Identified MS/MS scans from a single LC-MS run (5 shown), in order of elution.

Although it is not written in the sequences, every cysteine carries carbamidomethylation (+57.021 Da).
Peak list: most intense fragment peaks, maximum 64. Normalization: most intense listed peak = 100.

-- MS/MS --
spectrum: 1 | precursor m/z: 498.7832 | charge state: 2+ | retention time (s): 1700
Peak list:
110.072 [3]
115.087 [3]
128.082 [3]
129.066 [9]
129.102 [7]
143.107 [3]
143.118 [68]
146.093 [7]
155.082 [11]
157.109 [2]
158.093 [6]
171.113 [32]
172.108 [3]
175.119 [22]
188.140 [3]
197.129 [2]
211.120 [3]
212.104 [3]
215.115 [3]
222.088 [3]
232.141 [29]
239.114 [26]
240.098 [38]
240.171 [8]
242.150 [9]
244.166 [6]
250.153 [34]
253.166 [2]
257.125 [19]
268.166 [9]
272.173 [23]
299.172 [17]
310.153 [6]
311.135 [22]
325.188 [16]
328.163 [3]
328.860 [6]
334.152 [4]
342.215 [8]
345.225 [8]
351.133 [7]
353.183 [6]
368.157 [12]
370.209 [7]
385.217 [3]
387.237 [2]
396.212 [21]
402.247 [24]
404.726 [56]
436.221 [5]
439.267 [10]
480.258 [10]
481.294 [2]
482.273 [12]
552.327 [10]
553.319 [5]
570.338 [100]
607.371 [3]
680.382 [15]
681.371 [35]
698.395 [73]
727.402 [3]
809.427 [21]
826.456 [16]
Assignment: GLQQAPGIGR (0.99)
Mods: none | Mass error: +0.6 ppm | Matched intensity: 62% | Cleavages seen: 8 of 9 | Stretches of unproven order: G1-L2
Fragment annotation:
  143.118 a2+
  155.082 internal-PG
  157.109 y1-H2O+
  158.093 y1-NH3+
  171.113 b2+
  175.119 y1+
  215.115 y2-NH3+
  232.141 y2+
  242.150 internal-LQ
  250.153 y5++
  257.125 internal-QQ
  268.166 internal-PGI
  299.172 b3+
  325.188 internal-PGIG
  328.163 internal-QQA
  345.225 y3+
  370.209 internal-LQQ
  385.217 y4-NH3+
  402.247 y4+
  480.258 b5-H2O+
  482.273 y5-NH3+
  570.338 y6+
  681.371 y7-NH3+
  698.395 y7+
  809.427 y8-NH3+
  826.456 y8+

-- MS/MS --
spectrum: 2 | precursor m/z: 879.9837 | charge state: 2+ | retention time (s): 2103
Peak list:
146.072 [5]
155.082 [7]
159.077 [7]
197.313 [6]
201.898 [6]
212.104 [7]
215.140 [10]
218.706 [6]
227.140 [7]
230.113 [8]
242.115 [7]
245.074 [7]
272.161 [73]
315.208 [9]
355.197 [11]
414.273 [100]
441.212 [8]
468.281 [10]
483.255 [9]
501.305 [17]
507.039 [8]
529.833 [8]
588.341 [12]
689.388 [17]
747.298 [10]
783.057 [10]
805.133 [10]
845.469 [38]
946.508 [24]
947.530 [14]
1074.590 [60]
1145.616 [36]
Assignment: SAIITQAGATGVTSSPGIK (0.99)
Mods: none | Mass error: +0.3 ppm | Matched intensity: 79% | Cleavages seen: 10 of 18 | Stretches of unproven order: S1-A2, I4-Q6, G8-A9, G11-V12, P16-K19
Fragment annotation:
  155.082 internal-PG
  159.077 b2+
  212.104 internal-TQ-H2O
  215.140 internal-IT
  230.113 internal-TQ
  242.115 internal-SPG
  272.161 b3+
  355.197 internal-SPGI
  414.273 y4+
  468.281 b5-H2O+
  501.305 y5+
  588.341 y6+
  689.388 y7+
  845.469 y9+
  946.508 y10+
  1074.590 y12+
  1145.616 y13+

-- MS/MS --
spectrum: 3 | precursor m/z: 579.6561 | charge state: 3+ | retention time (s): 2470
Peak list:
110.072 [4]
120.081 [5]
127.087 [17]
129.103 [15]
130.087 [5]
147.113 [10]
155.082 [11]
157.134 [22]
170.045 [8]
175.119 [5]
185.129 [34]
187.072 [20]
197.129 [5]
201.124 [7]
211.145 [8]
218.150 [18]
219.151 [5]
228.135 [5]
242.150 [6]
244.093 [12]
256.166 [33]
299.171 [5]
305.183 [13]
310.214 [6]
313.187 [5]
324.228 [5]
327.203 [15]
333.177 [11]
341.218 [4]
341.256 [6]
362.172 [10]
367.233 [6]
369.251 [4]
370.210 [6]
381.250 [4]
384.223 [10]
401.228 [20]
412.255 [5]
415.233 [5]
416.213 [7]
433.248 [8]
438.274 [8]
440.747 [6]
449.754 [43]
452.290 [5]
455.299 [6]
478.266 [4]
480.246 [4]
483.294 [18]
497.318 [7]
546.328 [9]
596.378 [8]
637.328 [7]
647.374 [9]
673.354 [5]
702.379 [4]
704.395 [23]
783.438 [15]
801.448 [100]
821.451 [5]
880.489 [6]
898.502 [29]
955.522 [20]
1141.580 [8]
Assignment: IAALAGVGEGPPGTLQGTK (0.99)
Mods: none | Mass error: -0.2 ppm | Matched intensity: 74% | Cleavages seen: 12 of 18 | Stretches of unproven order: I1-A2, A5-V7, G8-E9, L15-Q16, G17-T18
Fragment annotation:
  127.087 internal-GP-CO
  129.103 y1-H2O+
  130.087 y1-NH3+
  147.113 y1+
  155.082 internal-GP
  157.134 a2+
  185.129 b2+
  187.072 internal-GE
  228.135 internal-AGV
  242.150 internal-LQ
  244.093 internal-GEG
  256.166 b3+
  299.171 internal-LQG
  305.183 y3+
  313.187 internal-ALAG
  327.203 internal-AALA
  341.218 internal-LAGV
  341.256 a4+
  369.251 b4+
  401.228 y8++
  415.233 y4-H2O+
  416.213 y4-NH3+
  440.747 y9-H2O++
  449.754 y9++
  478.266 y10++
  546.328 y5+
  596.378 b7+
  647.374 y6+
  704.395 y7+
  783.438 y8-H2O+
  801.448 y8+
  821.451 b10-H2O+
  880.489 y9-H2O+
  898.502 y9+
  955.522 y10+
  1141.580 y12+

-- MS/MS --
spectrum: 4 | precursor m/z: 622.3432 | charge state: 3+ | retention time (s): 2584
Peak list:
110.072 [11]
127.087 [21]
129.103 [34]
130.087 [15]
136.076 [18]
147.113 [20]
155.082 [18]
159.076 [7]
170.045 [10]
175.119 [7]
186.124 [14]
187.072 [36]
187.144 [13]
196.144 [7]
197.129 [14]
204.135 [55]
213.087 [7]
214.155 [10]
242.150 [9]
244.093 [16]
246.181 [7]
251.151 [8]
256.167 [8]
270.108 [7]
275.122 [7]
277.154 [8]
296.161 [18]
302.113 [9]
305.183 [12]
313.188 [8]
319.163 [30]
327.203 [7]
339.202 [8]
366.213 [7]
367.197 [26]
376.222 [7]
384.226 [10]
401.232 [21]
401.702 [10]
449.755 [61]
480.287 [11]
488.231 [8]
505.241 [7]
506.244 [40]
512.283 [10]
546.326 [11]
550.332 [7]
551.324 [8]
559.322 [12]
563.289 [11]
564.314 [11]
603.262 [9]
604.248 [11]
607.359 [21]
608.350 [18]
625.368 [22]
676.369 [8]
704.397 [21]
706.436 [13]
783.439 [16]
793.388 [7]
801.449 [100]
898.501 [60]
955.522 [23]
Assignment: QIAALAGVGEGPPGTLQGTK (0.98)
Mods: none | Mass error: +1.3 ppm | Matched intensity: 61% | Cleavages seen: 11 of 19 | Stretches of unproven order: Q1-I2, L5-G7, V8-E10, G14-T15, L16-Q17, G18-T19
Fragment annotation:
  127.087 internal-GP-CO
  129.103 y1-H2O+
  130.087 y1-NH3+
  147.113 y1+
  155.082 internal-GP
  159.076 internal-GT
  187.072 internal-GE
  214.155 a2+
  242.150 b2+
  244.093 internal-GEG
  256.167 internal-IAA
  296.161 b3-NH3+
  305.183 y3+
  313.188 b3+
  327.203 internal-AALA
  366.213 b4-H2O+
  367.197 b4-NH3+
  384.226 b4+
  401.232 y8++
  449.755 y9++
  480.287 b5-NH3+
  546.326 y5+
  550.332 b6-H2O+
  551.324 b6-NH3+
  607.359 b7-H2O+
  625.368 b7+
  704.397 y7+
  783.439 y8-H2O+
  801.449 y8+
  898.501 y9+
  955.522 y10+

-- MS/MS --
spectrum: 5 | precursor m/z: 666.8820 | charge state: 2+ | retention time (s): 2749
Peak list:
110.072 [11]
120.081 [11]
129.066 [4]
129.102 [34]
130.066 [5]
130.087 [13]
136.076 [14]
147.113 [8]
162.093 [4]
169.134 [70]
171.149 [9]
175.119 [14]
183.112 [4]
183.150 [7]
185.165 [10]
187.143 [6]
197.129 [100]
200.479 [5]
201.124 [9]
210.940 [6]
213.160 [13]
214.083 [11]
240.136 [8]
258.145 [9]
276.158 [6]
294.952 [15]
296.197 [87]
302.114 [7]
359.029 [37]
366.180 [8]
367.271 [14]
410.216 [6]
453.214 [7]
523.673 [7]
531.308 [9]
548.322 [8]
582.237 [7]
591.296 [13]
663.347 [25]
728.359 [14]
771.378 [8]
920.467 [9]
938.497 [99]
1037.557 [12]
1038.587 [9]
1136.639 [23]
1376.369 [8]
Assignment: PVVVPLHSLDEK (0.99)
Mods: none | Mass error: +3.4 ppm | Matched intensity: 67% | Cleavages seen: 7 of 11 | Stretches of unproven order: P1-V2, P5-L6, S8-D10
Fragment annotation:
  110.072 Imm-H
  129.102 y1-H2O+
  130.087 y1-NH3+
  147.113 y1+
  169.134 a2+
  183.112 internal-SL-H2O
  197.129 b2+
  201.124 internal-SL
  258.145 y2-H2O+
  276.158 y2+
  296.197 b3+
  453.214 internal-HSLD
  548.322 internal-PLHSL
  591.296 y5+
  663.347 internal-PLHSLD
  728.359 y6+
  938.497 y8+
  1037.557 y9+
  1136.639 y10+

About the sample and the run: The sample was prepared from Homo sapiens. Fragmentation method: HCD.